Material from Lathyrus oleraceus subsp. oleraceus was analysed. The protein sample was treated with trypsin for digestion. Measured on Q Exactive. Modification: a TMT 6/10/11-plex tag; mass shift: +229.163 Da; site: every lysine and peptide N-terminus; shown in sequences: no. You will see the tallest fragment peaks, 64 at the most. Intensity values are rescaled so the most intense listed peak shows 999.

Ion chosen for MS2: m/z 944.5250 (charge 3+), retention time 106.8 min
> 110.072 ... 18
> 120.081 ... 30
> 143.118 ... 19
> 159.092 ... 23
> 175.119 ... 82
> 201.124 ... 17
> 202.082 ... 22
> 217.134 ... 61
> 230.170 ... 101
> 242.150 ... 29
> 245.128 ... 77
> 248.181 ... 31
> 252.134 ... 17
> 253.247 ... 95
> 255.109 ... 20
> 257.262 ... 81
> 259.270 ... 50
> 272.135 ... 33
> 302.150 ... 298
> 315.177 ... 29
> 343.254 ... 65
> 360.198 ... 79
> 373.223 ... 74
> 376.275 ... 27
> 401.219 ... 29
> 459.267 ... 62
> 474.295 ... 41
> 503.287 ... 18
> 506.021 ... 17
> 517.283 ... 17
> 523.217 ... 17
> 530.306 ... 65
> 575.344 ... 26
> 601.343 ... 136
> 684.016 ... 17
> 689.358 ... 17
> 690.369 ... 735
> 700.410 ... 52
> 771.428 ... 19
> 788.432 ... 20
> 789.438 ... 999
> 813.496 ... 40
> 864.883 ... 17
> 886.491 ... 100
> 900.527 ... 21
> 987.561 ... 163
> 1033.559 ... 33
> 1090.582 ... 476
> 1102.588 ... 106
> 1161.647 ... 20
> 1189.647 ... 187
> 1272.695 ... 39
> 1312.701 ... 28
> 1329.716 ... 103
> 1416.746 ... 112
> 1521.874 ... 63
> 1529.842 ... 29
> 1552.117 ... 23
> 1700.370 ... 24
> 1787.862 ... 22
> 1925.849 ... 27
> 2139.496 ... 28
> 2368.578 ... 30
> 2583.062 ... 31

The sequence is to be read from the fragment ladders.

Precursor neutral mass is 2830.553 Da (m/z 944.5250, charge state 3+).

Starting from water plus a proton (19.018), the y series reads from the C-terminus:
y1 175.119: +156.101 = R
y3 360.198: +185.079 = maybe A + N, or G + Q; order not shown
y4 459.267: +99.069 = V
y5 530.306: +71.039 = A
y6 601.343: +71.037 = A
y7 700.410: +99.067 = V
y8 813.496: +113.086 = L/I
y9 900.527: +87.031 = S
y10 987.561: +87.034 = S
y11 1102.588: +115.027 = D
y13 1272.695: +170.107 = maybe A + V, or G + L/I; order not shown
y14 1329.716: +57.021 = G
y15 1416.746: +87.030 = S
y16 1529.842: +113.096 = L/I
From the last y ion to the intact peptide (MH+): 1301.72 = an unread stretch

We read the b series from the N-terminus, starting from a proton (1.007):
b1 343.254: +342.247 = L/I with the terminal +229.16
b2 474.295: +131.041 = M
b3 575.344: +101.049 = T
b4 690.369: +115.025 = D
b5 789.438: +99.069 = V
b6 886.491: +97.053 = P
b7 1033.559: +147.068 = F
b8 1090.582: +57.023 = G
b9 1189.647: +99.065 = V

b 1189.647 plus y 1529.842 differs from the neutral mass plus two protons by 113.08 = L/I

The steps fix LMTDVPFGVLLSG[gap 170.107]DSSLVAAV[gap 185.079]R, where a mass stands for residues that they leave open. Mass does not tell L from I, so L stands for either.

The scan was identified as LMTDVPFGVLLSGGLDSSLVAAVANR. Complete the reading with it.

170.107 = GL (calculated 170.106)
185.079 = AN (calculated 185.080)
The whole peptide comes to 2830.547 Da, against 2830.553 measured.

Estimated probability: 0.99
Ions assigned: y1 175.119, y3 360.198, y4 459.267, y5 530.306, y6 601.343, y7 700.410, y8 813.496, y9 900.527, y10 987.561, y11 1102.588, y13 1272.695, y14 1329.716, y15 1416.746, y16 1529.842, b1 343.254, b2 474.295, b3 575.344, b4 690.369, b5 789.438, b6 886.491, b7 1033.559, b8 1090.582, b9 1189.647, y2-NH3 272.135, b5-H2O 771.428, internal LS 201.124, internal SGG 202.082, internal PF-CO 217.134, internal VAA 242.150, internal PF 245.128, internal PFG 302.150, internal VPFG 401.219, Imm-F 120.081, tag ion 230.170